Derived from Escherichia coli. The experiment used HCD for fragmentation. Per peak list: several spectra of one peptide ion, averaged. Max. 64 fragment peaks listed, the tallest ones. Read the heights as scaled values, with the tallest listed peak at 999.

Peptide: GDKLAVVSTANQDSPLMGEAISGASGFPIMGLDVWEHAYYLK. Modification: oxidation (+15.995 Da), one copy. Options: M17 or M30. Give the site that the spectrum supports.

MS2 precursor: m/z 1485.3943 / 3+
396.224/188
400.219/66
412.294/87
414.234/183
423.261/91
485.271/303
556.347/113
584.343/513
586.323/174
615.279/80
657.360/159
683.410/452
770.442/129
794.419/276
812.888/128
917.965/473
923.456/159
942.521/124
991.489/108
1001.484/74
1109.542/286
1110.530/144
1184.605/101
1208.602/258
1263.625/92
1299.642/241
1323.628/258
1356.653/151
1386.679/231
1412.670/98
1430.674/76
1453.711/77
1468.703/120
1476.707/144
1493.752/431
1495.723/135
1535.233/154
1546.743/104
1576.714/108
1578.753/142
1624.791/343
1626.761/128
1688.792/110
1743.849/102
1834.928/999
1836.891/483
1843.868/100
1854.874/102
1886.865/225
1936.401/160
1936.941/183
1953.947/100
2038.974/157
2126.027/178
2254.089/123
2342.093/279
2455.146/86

GDKLAVVSTANQDSPLM[Oxidation]GEAISGASGFPIMGLDVWEHAYYLK, with M17 as the site. On the basis of y15^2 at 917.965, y13 at 1624.791 and y15 at 1834.928, the site that fits is M17, not M30.

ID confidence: near certain
Peak identities: 396.22 (b4-H2O), 412.29 (KLAV internal), 414.23 (b4), 423.26 (y3), 485.27 (b5), 556.35 (a6), 584.34 (b6), 586.32 (y4), 615.28 (PLM[Oxidation]GEA internal), 657.36 (y5), 683.41 (b7), 770.44 (b8), 794.42 (y6), 812.89 (y13^2), 917.97 (y15^2), 923.46 (y7), 942.52 (b10), 991.49 (y16^2), 1109.54 (y8), 1110.53 (y8 iso1), 1184.61 (b12), 1208.60 (y9), 1299.64 (b13), 1323.63 (y10), 1386.68 (b14), 1476.71 (y12-NH3), 1493.75 (y12), 1624.79 (y13), 1626.76 (y30-H2O^2), 1743.85 (b17), 1834.93 (y15), 1936.94 (b20-CH4SO), 2038.97 (y17), 2126.03 (y18), 2254.09 (y20), 2455.15 (b26-H2O)